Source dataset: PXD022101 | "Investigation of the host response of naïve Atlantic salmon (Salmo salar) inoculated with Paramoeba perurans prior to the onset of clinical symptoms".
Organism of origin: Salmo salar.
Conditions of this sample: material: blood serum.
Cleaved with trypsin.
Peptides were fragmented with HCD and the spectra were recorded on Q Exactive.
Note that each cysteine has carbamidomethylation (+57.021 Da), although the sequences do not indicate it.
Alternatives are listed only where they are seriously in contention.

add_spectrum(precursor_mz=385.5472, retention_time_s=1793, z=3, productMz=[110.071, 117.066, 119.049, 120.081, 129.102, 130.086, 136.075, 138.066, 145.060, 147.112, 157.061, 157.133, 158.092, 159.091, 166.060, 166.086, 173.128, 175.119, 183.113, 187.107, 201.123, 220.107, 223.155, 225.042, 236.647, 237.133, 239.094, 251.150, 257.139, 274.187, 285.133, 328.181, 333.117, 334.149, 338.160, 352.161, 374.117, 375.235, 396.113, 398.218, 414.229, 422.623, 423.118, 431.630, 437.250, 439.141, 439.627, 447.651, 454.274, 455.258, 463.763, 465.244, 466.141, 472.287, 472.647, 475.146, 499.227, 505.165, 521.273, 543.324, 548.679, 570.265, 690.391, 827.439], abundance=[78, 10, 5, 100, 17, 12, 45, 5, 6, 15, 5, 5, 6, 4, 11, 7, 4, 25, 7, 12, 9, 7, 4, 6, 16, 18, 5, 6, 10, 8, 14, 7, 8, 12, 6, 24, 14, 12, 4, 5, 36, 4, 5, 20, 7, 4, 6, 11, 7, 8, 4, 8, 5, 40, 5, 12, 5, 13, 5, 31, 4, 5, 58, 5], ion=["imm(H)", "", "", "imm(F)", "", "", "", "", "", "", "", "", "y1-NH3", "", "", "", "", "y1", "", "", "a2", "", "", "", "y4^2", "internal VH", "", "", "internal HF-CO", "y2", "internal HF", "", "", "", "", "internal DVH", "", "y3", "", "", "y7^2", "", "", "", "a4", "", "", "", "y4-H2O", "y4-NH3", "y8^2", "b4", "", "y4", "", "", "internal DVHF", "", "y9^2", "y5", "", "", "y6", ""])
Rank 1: LDVHFAPTVR
Conf.: firm
Modifications: none
Error: -4.0 ppm
Matched intensity: 60%
Bond coverage: 9 of 9
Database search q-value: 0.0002
Observed mass: 1153.620 Da
Residues the ladder does not order: none